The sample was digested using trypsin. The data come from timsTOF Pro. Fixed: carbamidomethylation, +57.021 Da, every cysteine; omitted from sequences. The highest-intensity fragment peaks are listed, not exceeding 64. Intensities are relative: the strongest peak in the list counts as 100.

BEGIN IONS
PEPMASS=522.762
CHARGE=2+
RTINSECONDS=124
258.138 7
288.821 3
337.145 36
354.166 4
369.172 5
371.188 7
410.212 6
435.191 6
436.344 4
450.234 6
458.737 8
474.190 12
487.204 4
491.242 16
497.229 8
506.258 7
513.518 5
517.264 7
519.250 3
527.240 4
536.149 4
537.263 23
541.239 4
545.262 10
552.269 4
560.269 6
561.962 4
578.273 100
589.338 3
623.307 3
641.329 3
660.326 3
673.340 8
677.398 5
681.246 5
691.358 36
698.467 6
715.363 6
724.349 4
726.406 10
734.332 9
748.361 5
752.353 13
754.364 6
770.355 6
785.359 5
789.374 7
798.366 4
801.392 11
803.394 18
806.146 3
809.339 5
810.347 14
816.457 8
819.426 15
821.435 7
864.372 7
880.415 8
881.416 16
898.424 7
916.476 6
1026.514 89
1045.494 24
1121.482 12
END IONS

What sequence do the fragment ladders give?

Precursor: m/z 522.762; charge: 2+; neutral mass: 1043.509 Da.

y series from the C-terminal end, starting value H2O + H+ (19.018):
y(n) 491.242: +472.224 = a gap (residues unknown)
y(n) 578.273: +87.031 = S
y(n) 691.358: +113.085 = L/I
y(n) 819.426: +128.068 = Q
y(n) 916.476: +97.050 = P
MH+ exceeds the last y ion by 128.04, corresponding to Q

b-ion series, N-terminus onward, starting at 1.007 (a proton):
b(n) 641.329: +640.322 = a gap (residues unknown)
b(n) 770.355: +129.026 = E
b(n) 898.424: +128.069 = Q
Spacing between the final b ion and MH+ minus water: 128.08 = K

Given the precursor mass, the b ion at 641.329 and the y ion at 491.242 break bonds that are 87.05 apart: S

Matched to QPQLSSEQK, 1043.525 Da calc. Telling L from I takes more than these masses.

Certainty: near certain
Fragment assignments:
337.15  b3-NH3
410.21  y7 2+
450.23  b4-NH3
458.74  y8 2+
491.24  y4
537.26  b5-NH3
560.27  y5-H2O
578.27  y5
623.31  b6-H2O
641.33  b6
673.34  y6-H2O
691.36  y6
752.35  b7-H2O
770.36  b7
801.39  y7-H2O
819.43  y7
880.42  b8-H2O
898.42  b8
916.48  y8